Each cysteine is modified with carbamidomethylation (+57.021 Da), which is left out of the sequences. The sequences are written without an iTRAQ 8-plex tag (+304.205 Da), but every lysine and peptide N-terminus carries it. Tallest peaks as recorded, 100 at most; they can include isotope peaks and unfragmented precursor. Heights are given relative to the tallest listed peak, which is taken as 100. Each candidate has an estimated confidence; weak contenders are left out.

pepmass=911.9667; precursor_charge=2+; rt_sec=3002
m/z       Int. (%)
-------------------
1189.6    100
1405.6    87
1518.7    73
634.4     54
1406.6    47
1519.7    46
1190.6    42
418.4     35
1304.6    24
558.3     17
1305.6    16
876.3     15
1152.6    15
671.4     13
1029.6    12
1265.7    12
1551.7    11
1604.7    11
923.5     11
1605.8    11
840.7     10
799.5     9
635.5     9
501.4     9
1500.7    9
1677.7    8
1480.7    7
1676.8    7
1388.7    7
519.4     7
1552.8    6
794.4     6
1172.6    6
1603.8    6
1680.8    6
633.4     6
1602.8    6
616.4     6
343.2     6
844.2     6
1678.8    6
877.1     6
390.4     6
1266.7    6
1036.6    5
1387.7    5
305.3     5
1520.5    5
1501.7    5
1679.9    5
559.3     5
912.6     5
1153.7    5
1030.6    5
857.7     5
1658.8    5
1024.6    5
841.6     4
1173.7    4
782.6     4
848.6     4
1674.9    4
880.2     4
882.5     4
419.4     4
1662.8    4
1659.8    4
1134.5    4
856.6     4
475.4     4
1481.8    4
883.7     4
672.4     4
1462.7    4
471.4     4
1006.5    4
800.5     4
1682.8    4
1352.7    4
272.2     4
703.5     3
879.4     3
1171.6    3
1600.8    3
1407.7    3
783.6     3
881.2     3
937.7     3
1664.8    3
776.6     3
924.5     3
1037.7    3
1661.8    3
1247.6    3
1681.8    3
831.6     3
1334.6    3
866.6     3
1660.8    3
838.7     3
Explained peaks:
y2: 272.2
y3: 343.2
y4: 471.4
y5: 558.3
y6: 671.4
y7: 799.5
y9: 1029.6
y10: 1189.6
y11: 1304.6
y12: 1405.6
b1: 418.4
b2: 519.4
b3: 634.4
b4: 794.4
b5: 923.5
b6: 1024.6
b7: 1152.6
b8: 1265.7
b9: 1352.7
b10: 1480.7
b11: 1551.7
y8-H2O: 882.5
y10-H2O: 1171.6
y10-NH3: 1172.6
y12-H2O: 1387.7
y12-NH3: 1388.7
b2-H2O: 501.4
b3-H2O: 616.4
b6-H2O: 1006.5
b7-H2O: 1134.5
b8-H2O: 1247.6
b9-H2O: 1334.6
b10-H2O: 1462.7
a1: 390.4
b1 isotope: 419.4
y5 isotope: 559.3
b3 isotope: 635.5
y6 isotope: 672.4
y7 isotope: 800.5
b5 isotope: 924.5
y9 isotope: 1030.6
b7 isotope: 1153.7
y10-NH3 isotope: 1173.7
y10 isotope: 1190.6
b8 isotope: 1266.7
y11 isotope: 1305.6
y12 isotope: 1406.6
b10 isotope: 1481.8
b11 isotope: 1552.8
Match: LTDCETQLSQAPR
Reliability: firm
Modifications: only the fixed ones
Chemical formula: C68[13C]7H127N22[15N]O27S
Monoisotopic mass: 1821.9198 Da
Precursor mass error: -0.5 ppm
Bonds covered: 11 of 12
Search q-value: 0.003
Source protein: Fatty-acid amide hydrolase 1 (Faah, P97612)
Position in protein: 118-130
Measured neutral mass: 1821.919 Da
Residues whose order the peaks leave open: P12-R13

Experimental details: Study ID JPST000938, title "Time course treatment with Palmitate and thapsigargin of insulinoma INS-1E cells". The sample under study is from Rattus rattus. Experimental condition: material: INS-1E insulinoma cells; strain: INS-1E. Peptides were generated by digestion with trypsin. Spectra from LTQ Orbitrap Velos, fragmentation method CID. MS2 resolution: low (0.5 m/z tolerance).